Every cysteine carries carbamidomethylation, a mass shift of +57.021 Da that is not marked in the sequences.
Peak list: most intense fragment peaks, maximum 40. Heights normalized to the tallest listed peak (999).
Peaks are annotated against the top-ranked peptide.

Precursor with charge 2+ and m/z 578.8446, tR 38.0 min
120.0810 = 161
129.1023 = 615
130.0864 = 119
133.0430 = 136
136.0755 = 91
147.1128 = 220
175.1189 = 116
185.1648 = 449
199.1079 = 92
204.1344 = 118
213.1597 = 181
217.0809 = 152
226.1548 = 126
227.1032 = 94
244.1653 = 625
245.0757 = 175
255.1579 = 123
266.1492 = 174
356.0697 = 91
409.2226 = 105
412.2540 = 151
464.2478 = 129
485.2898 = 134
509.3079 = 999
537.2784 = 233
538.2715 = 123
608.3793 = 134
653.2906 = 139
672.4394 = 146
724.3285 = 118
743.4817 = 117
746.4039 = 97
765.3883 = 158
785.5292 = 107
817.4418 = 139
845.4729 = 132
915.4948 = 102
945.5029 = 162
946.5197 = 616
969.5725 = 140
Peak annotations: 147.1128: y1 +K, 244.1653: y2 +P, 915.4948: y9, 129.1023: y1-H2O, 130.0864: y1-NH3, 226.1548: y2-H2O
Sequence: KIN[Deamidated]GMVGLVPK
Assignment confidence: 0.65
Precursor neutral mass: 1155.675 Da

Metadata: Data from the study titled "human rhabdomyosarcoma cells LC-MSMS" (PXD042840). Species sampled: Homo sapiens. Experimental condition: run type: blank. Digest: trypsin. Mass spectrometer: Q Exactive HF. Fragmentation method: HCD.